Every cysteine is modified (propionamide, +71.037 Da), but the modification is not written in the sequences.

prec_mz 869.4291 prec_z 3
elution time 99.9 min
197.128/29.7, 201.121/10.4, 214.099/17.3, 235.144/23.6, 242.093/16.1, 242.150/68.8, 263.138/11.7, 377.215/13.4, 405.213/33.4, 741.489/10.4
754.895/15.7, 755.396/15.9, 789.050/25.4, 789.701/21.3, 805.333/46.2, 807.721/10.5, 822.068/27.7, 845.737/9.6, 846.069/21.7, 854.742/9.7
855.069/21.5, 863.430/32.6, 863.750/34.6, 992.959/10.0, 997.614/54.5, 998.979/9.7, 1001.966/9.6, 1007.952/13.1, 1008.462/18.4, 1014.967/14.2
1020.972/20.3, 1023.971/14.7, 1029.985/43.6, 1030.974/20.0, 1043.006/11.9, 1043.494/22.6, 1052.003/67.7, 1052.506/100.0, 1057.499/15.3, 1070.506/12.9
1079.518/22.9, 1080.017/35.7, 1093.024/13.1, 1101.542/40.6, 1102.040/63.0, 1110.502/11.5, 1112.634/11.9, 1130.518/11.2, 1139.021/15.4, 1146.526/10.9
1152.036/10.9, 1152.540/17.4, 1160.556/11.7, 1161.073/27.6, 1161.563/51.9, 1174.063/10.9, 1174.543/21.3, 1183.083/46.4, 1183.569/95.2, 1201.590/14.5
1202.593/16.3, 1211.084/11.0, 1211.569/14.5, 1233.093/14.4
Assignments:
y17²⁺+i	1052.506
b3	242.150
y17²⁺	1052.003
y18²⁺+i	1102.040
y8	997.614
y18²⁺	1101.542
prec-NH3³⁺	863.750
b4	405.213
prec-H2O³⁺	863.430
y20³⁺	822.068
y19³⁺	789.050
y17-NH3²⁺	1043.494
y19-NH3²⁺	1174.543
y18-NH3²⁺	1093.024
y17-H2O²⁺	1043.006
y19-H2O²⁺	1174.063
Leading candidate: AAVYVGSFSWWTTDQQLIQVIR plus a calcium ion in place of two protons (+37.947 Da), site not determined
Reliability: 25%
Runners-up: something else (75%)
Precursor neutral mass: 2605.265 Da

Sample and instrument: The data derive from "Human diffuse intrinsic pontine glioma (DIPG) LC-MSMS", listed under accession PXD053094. The sample originates from Homo sapiens. Conditions of this sample: material: anti-Flag immunoprecipitate from whole-cell lysate; extract: Flag affinity pull-down, SDS-PAGE gel bands. Enzymatic digestion was performed using trypsin. Setup: Q Exactive HF, HCD.